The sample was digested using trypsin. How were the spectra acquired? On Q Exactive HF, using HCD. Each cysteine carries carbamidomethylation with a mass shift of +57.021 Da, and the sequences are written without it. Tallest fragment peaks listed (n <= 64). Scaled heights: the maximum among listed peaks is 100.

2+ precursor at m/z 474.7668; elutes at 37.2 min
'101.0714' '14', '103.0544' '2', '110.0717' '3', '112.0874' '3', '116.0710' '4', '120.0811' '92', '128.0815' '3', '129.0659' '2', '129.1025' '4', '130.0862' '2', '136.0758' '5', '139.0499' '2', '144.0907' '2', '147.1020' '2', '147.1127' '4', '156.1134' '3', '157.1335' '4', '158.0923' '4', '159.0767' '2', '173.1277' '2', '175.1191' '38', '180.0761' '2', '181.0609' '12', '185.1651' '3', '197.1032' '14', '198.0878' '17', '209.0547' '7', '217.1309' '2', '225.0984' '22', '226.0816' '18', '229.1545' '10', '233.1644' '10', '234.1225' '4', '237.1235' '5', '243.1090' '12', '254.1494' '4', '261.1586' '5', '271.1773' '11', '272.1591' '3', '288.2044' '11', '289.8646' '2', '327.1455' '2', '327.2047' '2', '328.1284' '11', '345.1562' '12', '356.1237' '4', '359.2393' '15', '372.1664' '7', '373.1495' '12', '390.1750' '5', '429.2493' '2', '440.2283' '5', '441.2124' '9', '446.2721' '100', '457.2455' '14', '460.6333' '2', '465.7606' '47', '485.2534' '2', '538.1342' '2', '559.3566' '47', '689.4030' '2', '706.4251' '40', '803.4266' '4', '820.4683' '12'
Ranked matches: {"QNFLSAIR": "99%"}
Modified residues: none; Intensity explained: 74%; Backbone bonds with an ion: 7 of 7; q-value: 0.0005; Observed mass: 947.519 Da; Order not shown by the fragments: none
Peak annotations:
101.0714: a1
112.0874: imm. R-NH3
120.0811: imm. F
158.0923: y1-NH3
159.0767: int SA
175.1191: y1
225.0984: b2-H2O
226.0816: b2-NH3
233.1644: int FL-CO
243.1090: b2
254.1494: int LSA-H2O
261.1586: int FL
271.1773: y2-NH3
272.1591: int LSA
288.2044: y2
359.2393: y3
372.1664: b3-H2O
373.1495: b3-NH3
390.1750: b3
429.2493: y4-NH3
446.2721: y4
465.7606: precursor-H2O 2+
485.2534: b4-H2O
559.3566: y5
689.4030: y6-NH3
706.4251: y6
820.4683: y7